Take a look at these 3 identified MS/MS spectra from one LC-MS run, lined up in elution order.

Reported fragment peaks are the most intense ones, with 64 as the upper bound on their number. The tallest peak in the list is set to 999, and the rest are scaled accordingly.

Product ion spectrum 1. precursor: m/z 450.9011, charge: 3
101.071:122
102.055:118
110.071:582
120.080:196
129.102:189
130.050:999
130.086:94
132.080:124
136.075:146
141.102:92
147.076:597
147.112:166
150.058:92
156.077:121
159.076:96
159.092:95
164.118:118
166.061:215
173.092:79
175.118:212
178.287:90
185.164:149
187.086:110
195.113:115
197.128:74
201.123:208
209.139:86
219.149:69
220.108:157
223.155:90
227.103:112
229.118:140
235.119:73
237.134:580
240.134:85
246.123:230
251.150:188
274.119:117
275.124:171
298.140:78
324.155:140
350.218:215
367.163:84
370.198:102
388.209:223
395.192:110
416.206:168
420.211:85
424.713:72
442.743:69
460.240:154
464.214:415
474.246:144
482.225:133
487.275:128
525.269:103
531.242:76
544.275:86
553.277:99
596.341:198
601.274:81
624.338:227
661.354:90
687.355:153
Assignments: y1 +Q 147.076, b2 +VH 237.134, b3 +I 350.218, b4 +H 487.275, b5 +H 624.338, b8 2+ +PPE 474.246, b10 2+ +AS 553.277, y1-NH3 130.050, y2-NH3 229.118, b10-H2O 2+ 544.275, a2 209.139, a5 596.341, int. PEA 298.140, int. PPE 324.155, int. HIH 388.209, int. PPEA 395.192, int. PPEAS 482.225, int. HIHH 525.269, Imm-Q 101.071, Imm-E 102.055, Imm-H 110.071
Best candidate: VHIHHPPEASVQ (0.99)

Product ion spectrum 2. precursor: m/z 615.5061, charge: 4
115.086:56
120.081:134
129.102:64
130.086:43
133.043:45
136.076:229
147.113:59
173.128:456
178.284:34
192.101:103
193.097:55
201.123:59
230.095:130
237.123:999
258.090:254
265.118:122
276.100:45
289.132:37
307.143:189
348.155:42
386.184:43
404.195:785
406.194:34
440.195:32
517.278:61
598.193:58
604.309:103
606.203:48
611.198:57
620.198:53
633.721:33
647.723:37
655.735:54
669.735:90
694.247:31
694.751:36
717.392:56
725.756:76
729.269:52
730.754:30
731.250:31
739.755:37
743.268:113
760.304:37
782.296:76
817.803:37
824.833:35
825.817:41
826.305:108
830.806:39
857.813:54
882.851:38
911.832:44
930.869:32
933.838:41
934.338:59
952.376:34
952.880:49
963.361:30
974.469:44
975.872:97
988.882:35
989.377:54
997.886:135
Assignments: y1 +K 147.113, y2 +C(+57.02) 307.143, y3 +P 404.195, y4 +I 517.278, y5 +S 604.309, y6 +L 717.392, y8 +PC(+57.02) 974.469, y13 2+ 824.833, y16 2+ +GC(+57.02)E 997.886, b2 +TY 265.118, y1-H2O 129.102, y1-NH3 130.086, y2-H2O 289.132, y3-H2O 386.184, y16-H2O 2+ 988.882, y16-NH3 2+ 989.377, b3-H2O 348.155, a2 237.123, int. TV-CO 173.128, int. TV 201.123, int. PC(+57.02)-CO 230.095, int. PC(+57.02) 258.090, Imm-F 120.081, Imm-C(cam) 133.043, Imm-Y 136.076
Best candidate: TYTVGC(+57.02)EEC(+57.02)TVFPC(+57.02)LSIPC(+57.02)K with a calcium ion in place of two protons (+37.947 Da); the site is not settled (0.90)

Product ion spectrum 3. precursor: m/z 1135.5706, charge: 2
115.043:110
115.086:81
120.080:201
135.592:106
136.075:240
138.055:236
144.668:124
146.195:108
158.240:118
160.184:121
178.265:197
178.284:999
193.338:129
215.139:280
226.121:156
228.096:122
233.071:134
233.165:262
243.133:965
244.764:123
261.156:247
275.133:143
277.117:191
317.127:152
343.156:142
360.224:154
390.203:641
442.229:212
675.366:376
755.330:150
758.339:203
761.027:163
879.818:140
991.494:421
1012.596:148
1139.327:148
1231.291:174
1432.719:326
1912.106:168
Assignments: y3 +GGK 261.156, y4 +V 360.224, y7 +SLD 675.366, y10 +C(+57.02)GV 991.494, y15 1432.719, b2 +IE 243.133, b3 +F 390.203, a2 215.139, int. EF 277.117, int. VC(+57.02)G 317.127, int. PSSAV 442.229, Imm-F 120.080, Imm-Y 136.075
Best candidate: IEFIYTAPSSAVC(+57.02)GVSLDVGGK (0.90)

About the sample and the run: This one is from Homo sapiens. The sample: material: conditioned medium; strain: follower subpopulation. Cleavage enzyme: trypsin. Instrument: Thermo Orbitrap Fusion Lumos Tribrid, HCD.